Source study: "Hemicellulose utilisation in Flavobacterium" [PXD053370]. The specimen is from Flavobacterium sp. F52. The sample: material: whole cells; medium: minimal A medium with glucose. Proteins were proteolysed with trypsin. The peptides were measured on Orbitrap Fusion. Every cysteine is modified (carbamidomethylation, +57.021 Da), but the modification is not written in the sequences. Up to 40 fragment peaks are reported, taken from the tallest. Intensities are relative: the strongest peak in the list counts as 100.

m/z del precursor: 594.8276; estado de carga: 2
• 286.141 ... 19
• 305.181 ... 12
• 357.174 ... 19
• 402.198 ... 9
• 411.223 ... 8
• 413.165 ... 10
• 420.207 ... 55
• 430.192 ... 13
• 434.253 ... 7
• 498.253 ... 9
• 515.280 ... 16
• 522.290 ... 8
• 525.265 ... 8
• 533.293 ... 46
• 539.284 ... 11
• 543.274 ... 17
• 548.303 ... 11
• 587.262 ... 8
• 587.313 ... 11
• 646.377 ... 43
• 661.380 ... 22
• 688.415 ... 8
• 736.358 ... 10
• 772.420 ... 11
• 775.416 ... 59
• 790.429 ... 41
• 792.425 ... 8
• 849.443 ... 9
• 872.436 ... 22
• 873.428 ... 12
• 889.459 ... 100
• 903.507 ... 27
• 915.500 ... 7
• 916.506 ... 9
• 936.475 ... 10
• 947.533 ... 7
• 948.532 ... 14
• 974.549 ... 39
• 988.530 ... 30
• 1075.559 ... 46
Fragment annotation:
b3	286.141
int(ELN)	357.174
int(NSLS)	402.198
y4	434.253
y5	548.303
y6	661.380
y7-H2O	772.420
y7	790.429
y8	903.507
y9	974.549
Best candidate: DVALELNSLSK
Est. probability: 99%
PTMs: none | Elemental formula: C51H89N13O19 | Error: +0.7 ppm | Explained intensity: 25% | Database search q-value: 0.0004